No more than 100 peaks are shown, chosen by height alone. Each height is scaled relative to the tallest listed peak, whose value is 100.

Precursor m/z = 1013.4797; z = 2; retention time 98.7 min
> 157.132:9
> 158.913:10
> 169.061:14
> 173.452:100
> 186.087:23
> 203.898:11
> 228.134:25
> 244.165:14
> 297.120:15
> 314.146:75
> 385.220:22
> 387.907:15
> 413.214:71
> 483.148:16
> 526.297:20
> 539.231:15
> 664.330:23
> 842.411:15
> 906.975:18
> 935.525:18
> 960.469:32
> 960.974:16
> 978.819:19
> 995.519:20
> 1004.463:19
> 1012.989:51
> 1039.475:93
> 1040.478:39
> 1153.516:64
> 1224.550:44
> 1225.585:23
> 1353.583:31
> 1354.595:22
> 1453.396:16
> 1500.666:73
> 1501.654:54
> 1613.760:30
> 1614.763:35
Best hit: GQQVIFEANPDYYGEAPK
How sure: 0.99
Molecular formula: C92H132N22O30
Intensity explained: 60%
Backbone bonds with an ion: 10 of 17
Protein's organism: [Clostridium] asparagiforme
Order taken from the database: G1-Q2, P10-Y12, Y13-A16, P17-K18
Peak labels:
m/z 169.06: b2-NH3+
m/z 186.09: b2+
m/z 228.13: internal QV
m/z 244.17: y2+
m/z 297.12: b3-NH3+
m/z 314.15: b3+
m/z 385.22: a4+
m/z 413.21: b4+
m/z 526.30: b5+
m/z 664.33: y6+
m/z 1039.48: y9+
m/z 1040.48: y9+ 13C
m/z 1153.52: y10+
m/z 1224.55: y11+
m/z 1353.58: y12+
m/z 1354.60: y12+ 13C
m/z 1500.67: y13+
m/z 1613.76: y14+
m/z 1614.76: y14+ 13C

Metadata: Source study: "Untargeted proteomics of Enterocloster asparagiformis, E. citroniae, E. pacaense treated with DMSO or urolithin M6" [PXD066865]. Sample details: material: cell lysate; treatment: vehicle (DMSO); time: 4 h. The digestion used trypsin. The data come from Orbitrap Fusion.